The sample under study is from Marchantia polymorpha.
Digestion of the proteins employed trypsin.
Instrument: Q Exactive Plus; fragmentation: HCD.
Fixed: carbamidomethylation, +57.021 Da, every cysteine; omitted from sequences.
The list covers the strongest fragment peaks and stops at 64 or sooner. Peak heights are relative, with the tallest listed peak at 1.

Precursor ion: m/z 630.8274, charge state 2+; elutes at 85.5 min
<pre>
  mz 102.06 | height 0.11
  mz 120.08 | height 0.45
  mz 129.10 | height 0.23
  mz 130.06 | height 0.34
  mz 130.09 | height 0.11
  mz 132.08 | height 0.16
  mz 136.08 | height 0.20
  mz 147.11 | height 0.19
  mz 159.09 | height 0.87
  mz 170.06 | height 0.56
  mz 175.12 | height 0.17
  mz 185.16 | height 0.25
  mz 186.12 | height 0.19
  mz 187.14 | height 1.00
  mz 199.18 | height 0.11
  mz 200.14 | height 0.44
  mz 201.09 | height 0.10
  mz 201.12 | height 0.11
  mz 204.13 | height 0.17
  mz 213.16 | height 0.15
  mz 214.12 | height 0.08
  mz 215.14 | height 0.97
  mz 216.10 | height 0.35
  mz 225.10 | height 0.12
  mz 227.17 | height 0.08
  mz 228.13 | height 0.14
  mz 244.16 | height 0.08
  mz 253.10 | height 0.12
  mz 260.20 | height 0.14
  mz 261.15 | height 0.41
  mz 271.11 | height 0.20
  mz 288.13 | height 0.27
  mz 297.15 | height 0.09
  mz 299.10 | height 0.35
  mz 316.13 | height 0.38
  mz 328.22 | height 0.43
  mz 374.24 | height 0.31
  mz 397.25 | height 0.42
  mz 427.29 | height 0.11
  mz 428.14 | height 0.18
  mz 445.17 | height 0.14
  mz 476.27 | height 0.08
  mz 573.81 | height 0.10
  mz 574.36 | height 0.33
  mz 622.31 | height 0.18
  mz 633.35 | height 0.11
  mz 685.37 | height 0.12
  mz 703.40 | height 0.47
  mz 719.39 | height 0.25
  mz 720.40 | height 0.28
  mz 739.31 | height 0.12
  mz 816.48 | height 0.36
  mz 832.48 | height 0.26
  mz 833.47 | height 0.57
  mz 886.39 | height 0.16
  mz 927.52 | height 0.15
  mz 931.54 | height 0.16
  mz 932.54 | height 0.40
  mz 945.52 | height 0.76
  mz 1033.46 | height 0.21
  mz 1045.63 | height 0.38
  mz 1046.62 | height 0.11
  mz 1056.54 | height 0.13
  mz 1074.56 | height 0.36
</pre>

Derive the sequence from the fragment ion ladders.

Neutral precursor mass: 1259.640 Da, from m/z 630.8274 at charge 2+.

Take water plus a proton (19.018) as the start and read the y series from the C-terminus:
y1 147.11: +128.09 = K
y2 204.13: +57.02 = G
y3 261.15: +57.02 = G
y4 374.24: +113.09 = L/I
y ion 703.40: +329.16 = an open gap
y ion 816.48: +113.08 = L/I
y ion 945.52: +129.04 = E
y ion 1074.56: +129.04 = E
MH+ minus the last y ion: 186.09 = W

b ladder, read from the N-terminal end, beginning with a proton (1.007):
b2 316.13: +315.12 = a gap that could be E + W
b3 445.17: +129.04 = E

The steps fix WEEL[329.16 Da]LGGK, where a mass stands for residues that they leave open. L = Leu or Ile.

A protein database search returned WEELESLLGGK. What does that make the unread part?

329.16 = ESL (calculated 329.159)
Whole peptide: calculated 1259.640 Da, measured 1259.640.

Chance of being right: 99%
Fragment matches:
mz,ion
159.09,imm(W)
945.52,y9
703.40,y7
261.15,y3
316.13,b2
816.48,y8
1074.56,y10
374.24,y4
288.13,a2
129.10,y1-H2O
186.12,y2-H2O
147.11,y1
622.31,precursor-NH3²⁺
204.13,y2
927.52,y9-H2O
445.17,b3
228.13,internal-LGG
1056.54,y10-H2O
130.09,y1-NH3
102.06,imm(E)
244.16,y5²⁺
Likely co-fragmented peptide: TLLVLSGVTDLK (2+, m/z 629.88): b2 215.14, y2 260.20, b3 328.22, b4 427.29, y4 476.27, y7 719.39, y8 832.48, y9 931.54